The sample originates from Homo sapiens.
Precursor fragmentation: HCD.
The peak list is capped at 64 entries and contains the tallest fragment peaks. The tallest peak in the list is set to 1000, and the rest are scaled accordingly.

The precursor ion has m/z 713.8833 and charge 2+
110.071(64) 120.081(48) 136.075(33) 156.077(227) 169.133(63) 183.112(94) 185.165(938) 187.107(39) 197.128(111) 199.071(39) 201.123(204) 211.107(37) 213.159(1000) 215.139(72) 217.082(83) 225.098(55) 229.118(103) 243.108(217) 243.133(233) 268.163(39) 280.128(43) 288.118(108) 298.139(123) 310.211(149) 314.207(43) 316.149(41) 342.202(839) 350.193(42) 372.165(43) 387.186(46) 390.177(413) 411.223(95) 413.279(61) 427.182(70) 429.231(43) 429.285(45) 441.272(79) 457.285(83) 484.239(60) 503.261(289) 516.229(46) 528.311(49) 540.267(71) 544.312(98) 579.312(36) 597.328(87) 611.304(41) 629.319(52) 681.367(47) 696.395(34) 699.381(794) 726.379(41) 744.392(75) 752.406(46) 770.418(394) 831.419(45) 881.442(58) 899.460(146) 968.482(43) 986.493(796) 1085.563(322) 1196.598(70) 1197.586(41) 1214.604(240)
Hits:
- VLEVSQ[+0.9840]APVIFSH, secure
Formula: C66H103N15O20
Calculated mass: 1425.7504 Da
Backbone bonds with an ion: 10 of 12
Protein match: Dipeptidase 3 (DPEP3, Q9H4B8)
Residues: 278-290
What each peak is:
156.08,y1+
243.11,y2+
390.18,y3+
503.26,y4+
699.38,y6+
350.19,y6++
770.42,y7+
899.46,y8+
986.49,y9+
1085.56,y10+
1214.60,y11+
213.16,b2+
342.20,b3+
441.27,b4+
225.10,y2-H2O+
372.17,y3-H2O+
681.37,y6-H2O+
752.41,y7-H2O+
968.48,y9-H2O+
1196.60,y11-H2O+
1197.59,y11-NH3+
185.17,a2+
314.21,a3+
169.13,int PV-CO
187.11,int VS
197.13,int PV
199.07,int SQ[+0.9840]-H2O
201.12,int EV-CO
211.11,int EV-H2O
215.14,int LE-CO
217.08,int SQ[+0.9840]
229.12,int EV
243.13,int LE
268.16,int APV
288.12,int SQ[+0.9840]A
298.14,int Q[+0.9840]AP
310.21,int PVI
316.15,int EVS
387.19,int VSQ[+0.9840]A
429.23,int LEVS
544.31,int PVIFS
110.07,imm. H
120.08,imm. F